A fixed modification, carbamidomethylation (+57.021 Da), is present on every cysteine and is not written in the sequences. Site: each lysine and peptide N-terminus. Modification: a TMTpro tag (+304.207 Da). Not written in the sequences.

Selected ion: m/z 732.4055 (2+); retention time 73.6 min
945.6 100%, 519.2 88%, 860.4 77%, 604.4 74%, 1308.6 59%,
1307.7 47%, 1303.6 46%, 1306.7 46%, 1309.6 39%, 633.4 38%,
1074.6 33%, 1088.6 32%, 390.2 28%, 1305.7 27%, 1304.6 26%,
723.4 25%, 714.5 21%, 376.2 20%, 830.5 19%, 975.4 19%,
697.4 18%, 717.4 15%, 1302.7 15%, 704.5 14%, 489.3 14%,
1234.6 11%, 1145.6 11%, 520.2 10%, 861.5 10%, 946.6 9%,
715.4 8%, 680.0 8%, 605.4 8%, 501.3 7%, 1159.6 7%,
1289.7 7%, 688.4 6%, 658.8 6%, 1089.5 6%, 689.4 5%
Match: AIDLIDEAGSR (confidence 99%)
Modified residues: only the fixed ones
Monoisotopic mass: 1462.7952 Da
Mass error: +0.8 ppm
Intensity explained: 58%
Cleavages seen: 9 of 10
Residues the ladder does not order: G9-S10
Matched peaks:
ion	m/z
b(6)	945.6
y(5)	519.2
y(8)	860.4
b(3)	604.4
b(7)	1074.6
y(10)	1088.6
y(4)	390.2
precursor-H2O++	723.4
b(1)	376.2
b(5)	830.5
y(9)	975.4
b(4)	717.4
b(2)	489.3
b(8)	1145.6
y(5) isotope	520.2
y(8) isotope	861.5
b(6) isotope	946.6
b(3) isotope	605.4
y(5)-H2O	501.3
b(10)	1289.7
y(10) isotope	1089.5

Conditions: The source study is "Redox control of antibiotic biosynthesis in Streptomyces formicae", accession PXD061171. Origin (species): Streptomyces formicae. The sample: material: whole-cell biomass; medium: SFM agar; time: 5 days growth. Proteins were cut into peptides with trypsin. Acquisition details: instrument Orbitrap Eclipse, fragmentation CID. Expect fragment mass errors of up to 0.5 m/z.